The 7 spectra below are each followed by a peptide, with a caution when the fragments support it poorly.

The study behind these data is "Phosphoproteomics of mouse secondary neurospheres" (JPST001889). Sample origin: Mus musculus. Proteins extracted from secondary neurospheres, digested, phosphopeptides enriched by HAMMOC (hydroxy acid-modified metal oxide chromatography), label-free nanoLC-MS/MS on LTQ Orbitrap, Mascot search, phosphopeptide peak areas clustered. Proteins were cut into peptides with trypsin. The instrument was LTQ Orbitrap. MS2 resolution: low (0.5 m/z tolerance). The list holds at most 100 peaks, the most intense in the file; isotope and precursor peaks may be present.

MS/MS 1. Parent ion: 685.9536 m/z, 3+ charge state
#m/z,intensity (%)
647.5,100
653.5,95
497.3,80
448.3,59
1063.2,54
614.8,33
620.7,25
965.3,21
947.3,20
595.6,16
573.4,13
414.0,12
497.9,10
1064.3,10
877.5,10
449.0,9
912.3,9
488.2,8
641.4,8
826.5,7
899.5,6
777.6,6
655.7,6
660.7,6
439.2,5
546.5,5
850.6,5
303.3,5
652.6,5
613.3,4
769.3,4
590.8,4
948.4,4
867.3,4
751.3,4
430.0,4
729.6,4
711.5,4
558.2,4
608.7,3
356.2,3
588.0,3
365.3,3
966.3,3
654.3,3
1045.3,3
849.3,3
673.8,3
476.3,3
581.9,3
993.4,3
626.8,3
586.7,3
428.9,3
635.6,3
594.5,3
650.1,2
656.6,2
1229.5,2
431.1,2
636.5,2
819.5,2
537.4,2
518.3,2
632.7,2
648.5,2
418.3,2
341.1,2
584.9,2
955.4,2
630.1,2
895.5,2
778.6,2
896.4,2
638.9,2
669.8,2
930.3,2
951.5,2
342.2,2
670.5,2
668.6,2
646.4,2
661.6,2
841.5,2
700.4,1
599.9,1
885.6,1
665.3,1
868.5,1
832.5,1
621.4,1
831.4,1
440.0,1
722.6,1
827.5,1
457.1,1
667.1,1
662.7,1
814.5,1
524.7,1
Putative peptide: TSS(+79.97)KESS(+79.97)PVPS(+79.97)PTLDRK, very low; alternatively TS(+79.97)SKESS(+79.97)PVPS(+79.97)PTLDRK, very low; alternatively TSS(+79.97)KES(+79.97)SPVPS(+79.97)PTLDRK, very low; alternatively TS(+79.97)SKES(+79.97)SPVPS(+79.97)PTLDRK, very low
The site of the modification is ambiguous.
Neutral mass: 2054.839 Da
Peak labels, assuming the first: [(653.5, "precursor-H3PO4+++"), (497.3, "y_8++"), (448.3, "y_8-H3PO4++"), (1063.2, "b_9"), (965.3, "b_9-H3PO4"), (947.3, "b_8-NH3 or b_16-NH3++"), (595.6, "y_10++"), (1064.3, "b_9 13C"), (877.5, "b_15++"), (449.0, "y_7++"), (303.3, "y_2"), (613.3, "b_5"), (769.3, "b_7-H3PO4"), (867.3, "b_7"), (729.6, "y_6"), (356.2, "b_3"), (966.3, "b_9-H3PO4 13C"), (849.3, "b_7-H2O"), (993.4, "y_8"), (1229.5, "b_11-H3PO4"), (418.3, "y_3"), (868.5, "b_7 13C")]

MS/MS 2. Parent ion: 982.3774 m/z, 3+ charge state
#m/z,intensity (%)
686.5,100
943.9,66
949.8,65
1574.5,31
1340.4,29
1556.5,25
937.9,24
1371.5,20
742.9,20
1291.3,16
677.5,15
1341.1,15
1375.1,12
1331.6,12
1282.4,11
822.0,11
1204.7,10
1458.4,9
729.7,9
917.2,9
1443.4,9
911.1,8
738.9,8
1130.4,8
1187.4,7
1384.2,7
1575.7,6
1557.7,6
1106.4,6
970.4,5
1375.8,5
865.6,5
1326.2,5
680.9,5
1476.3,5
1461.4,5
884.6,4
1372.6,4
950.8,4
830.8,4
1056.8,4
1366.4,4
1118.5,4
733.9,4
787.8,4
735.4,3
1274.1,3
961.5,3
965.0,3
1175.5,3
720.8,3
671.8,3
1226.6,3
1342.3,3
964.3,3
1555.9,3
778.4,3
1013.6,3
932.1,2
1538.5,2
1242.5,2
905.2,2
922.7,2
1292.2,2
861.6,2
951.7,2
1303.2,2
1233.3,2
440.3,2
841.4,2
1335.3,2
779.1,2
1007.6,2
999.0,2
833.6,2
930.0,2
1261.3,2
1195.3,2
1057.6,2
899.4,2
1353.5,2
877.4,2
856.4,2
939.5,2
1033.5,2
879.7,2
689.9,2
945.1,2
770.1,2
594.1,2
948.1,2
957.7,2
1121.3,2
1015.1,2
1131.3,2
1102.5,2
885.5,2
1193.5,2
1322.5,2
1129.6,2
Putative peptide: none found
Neutral mass: 2944.110 Da

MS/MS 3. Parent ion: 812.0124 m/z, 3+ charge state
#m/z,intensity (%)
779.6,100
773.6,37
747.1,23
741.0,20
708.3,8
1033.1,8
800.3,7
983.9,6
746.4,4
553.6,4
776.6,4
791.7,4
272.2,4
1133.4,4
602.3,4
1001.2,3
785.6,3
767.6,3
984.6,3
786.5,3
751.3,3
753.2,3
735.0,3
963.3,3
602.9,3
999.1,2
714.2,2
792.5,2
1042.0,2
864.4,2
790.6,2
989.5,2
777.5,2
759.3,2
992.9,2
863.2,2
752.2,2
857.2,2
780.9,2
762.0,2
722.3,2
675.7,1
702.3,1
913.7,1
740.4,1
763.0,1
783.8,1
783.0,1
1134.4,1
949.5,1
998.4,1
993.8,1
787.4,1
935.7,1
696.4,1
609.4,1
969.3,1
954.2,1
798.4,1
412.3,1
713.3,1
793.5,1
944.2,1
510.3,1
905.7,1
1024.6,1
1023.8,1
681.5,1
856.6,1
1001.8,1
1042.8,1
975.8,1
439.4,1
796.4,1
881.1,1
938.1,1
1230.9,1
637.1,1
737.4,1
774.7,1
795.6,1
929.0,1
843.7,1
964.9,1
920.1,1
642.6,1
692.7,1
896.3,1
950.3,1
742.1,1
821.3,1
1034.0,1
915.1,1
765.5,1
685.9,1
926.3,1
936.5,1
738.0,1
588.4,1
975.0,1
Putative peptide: VDHGAEIITQS(+79.97)PSRS(+79.97)SVAS(+79.97)PR, very low; alternatively VDHGAEIITQS(+79.97)PSRSS(+79.97)VAS(+79.97)PR, very low; alternatively VDHGAEIITQS(+79.97)PS(+79.97)RSSVAS(+79.97)PR, very low; alternatively VDHGAEIIT(+79.97)QSPSRS(+79.97)SVAS(+79.97)PR, very low
The site of the modification is ambiguous.
Neutral mass: 2433.015 Da
Peak labels, assuming the first: [(779.6, "precursor-H3PO4+++"), (741.0, "y_12-H2O++ or y_19+++"), (800.3, "y_13++"), (272.2, "y_2"), (602.3, "y_10++"), (751.3, "y_13-H3PO4++"), (1042.0, "y_18++")]

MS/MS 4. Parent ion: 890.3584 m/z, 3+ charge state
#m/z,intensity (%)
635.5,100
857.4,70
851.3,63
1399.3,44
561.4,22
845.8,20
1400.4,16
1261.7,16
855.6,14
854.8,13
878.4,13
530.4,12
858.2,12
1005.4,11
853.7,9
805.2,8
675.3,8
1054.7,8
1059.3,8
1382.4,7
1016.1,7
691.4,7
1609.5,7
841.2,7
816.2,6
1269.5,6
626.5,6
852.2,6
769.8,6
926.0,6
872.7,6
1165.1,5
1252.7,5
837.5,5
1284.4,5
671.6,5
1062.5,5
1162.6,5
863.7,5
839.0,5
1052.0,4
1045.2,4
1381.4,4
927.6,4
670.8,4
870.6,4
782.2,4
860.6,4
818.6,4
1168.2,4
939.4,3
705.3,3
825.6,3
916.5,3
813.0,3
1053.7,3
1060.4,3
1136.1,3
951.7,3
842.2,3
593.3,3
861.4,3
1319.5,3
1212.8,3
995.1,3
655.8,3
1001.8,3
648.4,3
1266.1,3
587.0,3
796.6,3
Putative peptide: YAYFNGC(+57.02)SS(+79.97)PTAPLS(+79.97)PM(+15.99)SPPGYK as its M+1 isotope, low; alternatively YAYFNGC(+57.02)SS(+79.97)PTAPLSPM(+15.99)S(+79.97)PPGYK as its M+1 isotope, very low; alternatively YAYFNGC(+57.02)S(+79.97)SPTAPLS(+79.97)PM(+15.99)SPPGYK as its M+1 isotope, very low; alternatively YAY(+79.97)FNGC(+57.02)SSPTAPLS(+79.97)PM(+15.99)SPPGYK as its M+1 isotope, very low
The site of the modification is ambiguous.
Taxon: Mus musculus | Neutral mass: 2668.053 Da (M+1 peak)
Peak labels, assuming the first: [(635.5, "y_11++"), (857.4, "precursor-H3PO4+++"), (1399.3, "b_12"), (561.4, "y_5"), (1400.4, "b_12 13C"), (1261.7, "b_22++"), (530.4, "y_9++"), (858.2, "b_7-H2O"), (1005.4, "y_18++ or b_18-H3PO4++"), (853.7, "y_15++"), (805.2, "b_14++"), (1059.3, "y_9"), (1609.5, "b_14"), (1269.5, "y_11"), (769.8, "y_14++"), (1062.5, "y_19++"), (1381.4, "b_12-H2O"), (670.8, "y_12++"), (1060.4, "y_9 13C")]

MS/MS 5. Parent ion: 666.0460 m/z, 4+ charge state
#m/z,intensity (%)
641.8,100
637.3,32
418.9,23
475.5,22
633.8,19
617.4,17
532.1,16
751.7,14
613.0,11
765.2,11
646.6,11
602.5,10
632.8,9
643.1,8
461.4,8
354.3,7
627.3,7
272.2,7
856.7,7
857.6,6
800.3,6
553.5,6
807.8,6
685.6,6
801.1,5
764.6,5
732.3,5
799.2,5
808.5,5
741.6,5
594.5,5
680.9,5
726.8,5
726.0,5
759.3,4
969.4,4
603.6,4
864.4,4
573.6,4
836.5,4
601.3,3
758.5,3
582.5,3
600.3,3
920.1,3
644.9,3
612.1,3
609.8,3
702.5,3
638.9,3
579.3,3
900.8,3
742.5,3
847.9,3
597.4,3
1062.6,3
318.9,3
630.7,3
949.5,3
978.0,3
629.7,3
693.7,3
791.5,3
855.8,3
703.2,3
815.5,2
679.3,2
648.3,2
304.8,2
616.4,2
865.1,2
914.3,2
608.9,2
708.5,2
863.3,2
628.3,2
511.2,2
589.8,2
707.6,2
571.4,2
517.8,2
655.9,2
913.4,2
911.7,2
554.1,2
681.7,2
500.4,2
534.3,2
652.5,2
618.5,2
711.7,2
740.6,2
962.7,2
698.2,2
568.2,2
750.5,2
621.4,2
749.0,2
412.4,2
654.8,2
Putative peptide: ARVDHGAEIITQS(+79.97)PSRSS(+79.97)VAS(+79.97)PR, low; alternatively ARVDHGAEIITQS(+79.97)PSRS(+79.97)SVAS(+79.97)PR, very low; alternatively ARVDHGAEIITQS(+79.97)PS(+79.97)RSSVAS(+79.97)PR, very low
The site of the modification is ambiguous.
Neutral mass: 2660.155 Da
Peak labels, assuming the first: [(641.8, "precursor-H3PO4++++"), (418.9, "b_8++"), (475.5, "b_9++"), (532.1, "b_10++"), (751.7, "y_13-H3PO4++"), (765.2, "y_7-H3PO4"), (646.6, "b_12++"), (602.5, "y_10++"), (272.2, "y_2"), (680.9, "b_13-H3PO4++"), (836.5, "b_8"), (579.3, "b_5"), (1062.6, "b_10"), (949.5, "b_9"), (863.3, "y_7")]

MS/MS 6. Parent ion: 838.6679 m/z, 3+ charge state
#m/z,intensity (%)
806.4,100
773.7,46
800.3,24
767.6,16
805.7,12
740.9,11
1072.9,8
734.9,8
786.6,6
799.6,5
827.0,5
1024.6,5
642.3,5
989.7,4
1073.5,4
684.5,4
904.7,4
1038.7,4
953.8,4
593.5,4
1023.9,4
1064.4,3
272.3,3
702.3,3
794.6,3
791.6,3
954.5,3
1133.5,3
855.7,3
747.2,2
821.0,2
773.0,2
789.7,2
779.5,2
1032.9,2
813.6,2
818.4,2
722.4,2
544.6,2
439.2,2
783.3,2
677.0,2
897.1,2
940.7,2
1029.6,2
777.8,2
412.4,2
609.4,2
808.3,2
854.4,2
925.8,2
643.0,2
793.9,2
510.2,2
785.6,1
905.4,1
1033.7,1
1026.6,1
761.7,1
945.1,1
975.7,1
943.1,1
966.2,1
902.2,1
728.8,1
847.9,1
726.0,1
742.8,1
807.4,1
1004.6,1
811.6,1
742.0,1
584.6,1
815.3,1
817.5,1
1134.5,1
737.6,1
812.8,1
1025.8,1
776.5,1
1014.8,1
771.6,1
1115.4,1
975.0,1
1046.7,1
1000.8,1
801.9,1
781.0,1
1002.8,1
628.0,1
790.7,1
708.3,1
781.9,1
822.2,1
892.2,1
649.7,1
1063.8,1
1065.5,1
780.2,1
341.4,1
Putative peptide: VDHGAEIITQS(+79.97)PSRS(+79.97)S(+79.97)VAS(+79.97)PR, medium; alternatively VDHGAEIITQS(+79.97)PS(+79.97)RSS(+79.97)VAS(+79.97)PR, very low; alternatively VDHGAEIITQS(+79.97)PS(+79.97)RS(+79.97)SVAS(+79.97)PR, very low
The site of the modification is ambiguous.
Taxon: Mus musculus | Neutral mass: 2512.982 Da
Peak labels, assuming the first: [(806.4, "precursor-H3PO4+++"), (767.6, "y_19+++"), (805.7, "y_20+++"), (740.9, "y_12-H3PO4++"), (1072.9, "b_19-H3PO4++ or y_18-H2O++"), (786.6, "b_14++"), (642.3, "y_10++"), (989.7, "b_18-H3PO4++"), (1038.7, "b_18++"), (1064.4, "b_10"), (272.3, "y_2"), (1133.5, "b_11-H3PO4"), (821.0, "b_15-H3PO4++"), (789.7, "y_12++"), (1032.9, "y_18-H3PO4++"), (722.4, "b_7"), (439.2, "y_3"), (1134.5, "b_11-H3PO4 13C"), (1065.5, "b_10 13C")]

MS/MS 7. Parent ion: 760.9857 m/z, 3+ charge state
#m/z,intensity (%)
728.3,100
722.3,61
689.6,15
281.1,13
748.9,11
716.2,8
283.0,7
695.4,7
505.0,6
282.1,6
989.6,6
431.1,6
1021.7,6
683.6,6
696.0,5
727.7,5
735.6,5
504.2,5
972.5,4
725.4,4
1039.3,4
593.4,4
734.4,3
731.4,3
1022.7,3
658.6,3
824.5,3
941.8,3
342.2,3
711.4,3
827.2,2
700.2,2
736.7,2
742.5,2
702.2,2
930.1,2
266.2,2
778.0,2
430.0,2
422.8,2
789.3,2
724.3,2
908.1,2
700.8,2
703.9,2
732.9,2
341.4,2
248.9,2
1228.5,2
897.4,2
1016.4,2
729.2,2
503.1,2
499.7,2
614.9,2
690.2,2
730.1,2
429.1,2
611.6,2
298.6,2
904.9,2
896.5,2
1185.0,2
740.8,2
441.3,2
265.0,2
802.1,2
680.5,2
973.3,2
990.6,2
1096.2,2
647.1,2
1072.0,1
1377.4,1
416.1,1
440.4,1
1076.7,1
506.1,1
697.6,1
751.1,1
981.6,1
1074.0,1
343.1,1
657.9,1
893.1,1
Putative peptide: HTFS(+79.97)GVASVESSS(+79.97)GEAFHVGK as its M+1 isotope, very low; alternatively HTFSGVAS(+79.97)VESSS(+79.97)GEAFHVGK as its M+1 isotope, very low; alternatively HTFS(+79.97)GVASVESS(+79.97)SGEAFHVGK as its M+1 isotope, very low; alternatively HTFS(+79.97)GVASVES(+79.97)SSGEAFHVGK as its M+1 isotope, very low
The site of the modification is ambiguous.
Neutral mass: 2279.935 Da (M+1 peak)
Peak labels, assuming the first: [(728.3, "precursor-H3PO4+++"), (989.6, "b_18++"), (1021.7, "y_19++"), (972.5, "y_19-H3PO4++"), (1039.3, "b_19++"), (593.4, "y_11++")]